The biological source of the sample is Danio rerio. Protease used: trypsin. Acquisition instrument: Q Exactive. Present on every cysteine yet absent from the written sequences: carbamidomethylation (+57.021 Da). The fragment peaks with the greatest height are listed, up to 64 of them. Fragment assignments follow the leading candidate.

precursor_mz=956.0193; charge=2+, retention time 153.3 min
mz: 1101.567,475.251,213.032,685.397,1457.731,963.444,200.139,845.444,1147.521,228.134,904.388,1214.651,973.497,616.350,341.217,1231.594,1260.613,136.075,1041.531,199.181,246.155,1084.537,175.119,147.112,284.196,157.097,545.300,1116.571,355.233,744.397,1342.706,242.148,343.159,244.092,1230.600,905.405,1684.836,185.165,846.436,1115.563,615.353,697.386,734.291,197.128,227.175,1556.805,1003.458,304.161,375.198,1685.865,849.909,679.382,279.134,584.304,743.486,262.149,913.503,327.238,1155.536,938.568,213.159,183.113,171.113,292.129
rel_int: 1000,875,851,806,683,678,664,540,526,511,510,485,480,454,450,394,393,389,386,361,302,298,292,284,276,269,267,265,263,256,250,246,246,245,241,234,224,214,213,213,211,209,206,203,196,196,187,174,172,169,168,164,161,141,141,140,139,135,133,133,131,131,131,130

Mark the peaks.
y1 +R: 175.119
y2 +A: 246.155
y3 +E: 375.198
y5 +GL: 545.300
y7 +QA: 744.397
y8 +T: 845.444
y9 +Q: 973.497
y10 +Q: 1101.567
y11 +I: 1214.651
y12 +Q: 1342.706
y13 +D: 1457.731
y14 +V: 1556.805
b2 +II: 227.175
b3 +G: 284.196
b4 +A: 355.233
b7 +VDQ: 697.386
y10-17: 1084.537
b7-18: 679.382
a2: 199.181
a4: 327.238
int GAV: 228.134
int IGA: 242.148
int IGAV: 341.217
int VDQ: 343.159

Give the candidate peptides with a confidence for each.
IIGAVDQIQQTQAGLEAR (confidence 0.99)

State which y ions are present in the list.
y1, y2, y3, y5, y7, y8, y9, y10, y11, y12, y13 and y14.

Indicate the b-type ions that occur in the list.
b2, b3, b4 and b7.